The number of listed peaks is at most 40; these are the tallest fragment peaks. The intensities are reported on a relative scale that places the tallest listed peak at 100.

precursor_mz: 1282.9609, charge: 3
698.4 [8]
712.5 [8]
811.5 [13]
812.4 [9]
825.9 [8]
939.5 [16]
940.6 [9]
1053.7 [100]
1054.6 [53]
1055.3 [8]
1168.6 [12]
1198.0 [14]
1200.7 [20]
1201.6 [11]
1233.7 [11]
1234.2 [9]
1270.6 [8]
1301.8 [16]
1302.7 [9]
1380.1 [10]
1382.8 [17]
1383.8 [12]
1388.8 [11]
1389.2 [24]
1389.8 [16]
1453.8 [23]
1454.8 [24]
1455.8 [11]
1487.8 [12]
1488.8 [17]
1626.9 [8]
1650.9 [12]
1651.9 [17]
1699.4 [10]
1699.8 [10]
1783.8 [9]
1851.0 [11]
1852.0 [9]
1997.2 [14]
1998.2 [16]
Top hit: (+304.21)-DFMIQGGDITAGDGTGGVSIYGETFPDENFK(+304.21)
P(correct): 90%
PTMs: a TMTpro tag on the N-terminus and a TMTpro tag on K31 | Chemical formula: C158[13C]14H258N36[15N]4O57S | Precursor error: +0.5 ppm | Matched intensity: 67% | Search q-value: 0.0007 | Measured neutral mass: 3845.861 Da | Order not fixed by the main ion series: D1-M3, G6-D8, I9-T10, G12-T15, G16-V18, S19-I20, G22-E23, P26-E28, N29-K31
Labelled peaks:
* 712.5 = y(3)
* 1053.7 = y(6)
* 1200.7 = y(7)
* 1301.8 = y(8)
* 1487.8 = y(10)
* 1650.9 = y(11)
* 825.9 = y(11)²⁺
* 1851.0 = y(13)
* 1198.0 = y(20)²⁺
* 1454.8 = y(26)²⁺
* 698.4 = b(3)
* 811.5 = b(4)
* 1168.6 = b(8)
* 1382.8 = b(10)
* 1453.8 = b(11)
* 1783.8 = b(15)
* 939.5 = b(5) or y(5)-NH3
* 1388.8 = b(25)-H2O²⁺ or y(24)-H2O²⁺
* 1054.6 = y(6) M+1
* 1201.6 = y(7) M+1
* 1302.7 = y(8) M+1
* 1383.8 = b(10) M+1
* 1852.0 = y(13) M+1

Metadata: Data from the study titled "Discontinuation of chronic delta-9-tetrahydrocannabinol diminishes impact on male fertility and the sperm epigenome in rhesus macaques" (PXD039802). Sample source (organism): Macaca mulatta. Sample conditions: run type: fraction series; material: seminal fluid; mixed conditions: pre-THC, moderate THC, heavy THC and post-discontinuation samples plus pooled reference. The enzyme used for digestion was trypsin. Recorded on Orbitrap Fusion. Fragments were measured at unit resolution, so match them within 0.5 m/z.